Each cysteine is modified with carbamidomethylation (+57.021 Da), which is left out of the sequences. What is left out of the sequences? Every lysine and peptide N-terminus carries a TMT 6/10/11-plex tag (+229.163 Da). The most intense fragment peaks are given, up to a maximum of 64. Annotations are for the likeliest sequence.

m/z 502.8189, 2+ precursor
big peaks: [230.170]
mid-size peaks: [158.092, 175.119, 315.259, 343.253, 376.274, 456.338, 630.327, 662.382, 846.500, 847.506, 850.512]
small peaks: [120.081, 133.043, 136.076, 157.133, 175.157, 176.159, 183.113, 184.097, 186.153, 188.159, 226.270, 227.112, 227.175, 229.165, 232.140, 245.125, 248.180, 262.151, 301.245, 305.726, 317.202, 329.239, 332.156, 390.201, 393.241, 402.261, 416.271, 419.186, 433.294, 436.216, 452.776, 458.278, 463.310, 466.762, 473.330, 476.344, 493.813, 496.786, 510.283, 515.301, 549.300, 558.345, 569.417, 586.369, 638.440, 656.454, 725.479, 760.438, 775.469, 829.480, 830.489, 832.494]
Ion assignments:
230.170	tag ion
175.119	y1
456.338	b2
343.253	b1
662.382	y6
158.092	y1-17
315.259	a1
569.417	b3
656.454	b4
245.125	y2-17
436.216	y4
493.813	p-18^2+
549.300	y5
638.440	b4-18
725.479	b5-18
419.186	y4-17
332.156	y3-17
262.151	y2
Best match: IIISSSR
Probability: 0.99
Other contenders: none found
Modifications: only the fixed ones; Monoisotopic mass: 1003.6229 Da; Precursor error: +0.4 ppm; Bond coverage: 6 of 6; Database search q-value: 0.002; Protein match: Histone-lysine N-methyltransferase 2C (KMT2C, Q8NEZ4); Position in protein: 4868-4874; Precursor neutral mass: 1003.623 Da; Order taken from the database: none

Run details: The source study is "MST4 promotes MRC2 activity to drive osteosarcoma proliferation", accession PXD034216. The sample was obtained from Homo sapiens. The sample: strain: SaOS-2; material: osteosarcoma cells; tmt mix: MST4 overexpression and empty vector control, three replicates each. Proteolytic enzyme: trypsin. Instrument: Orbitrap Fusion, HCD.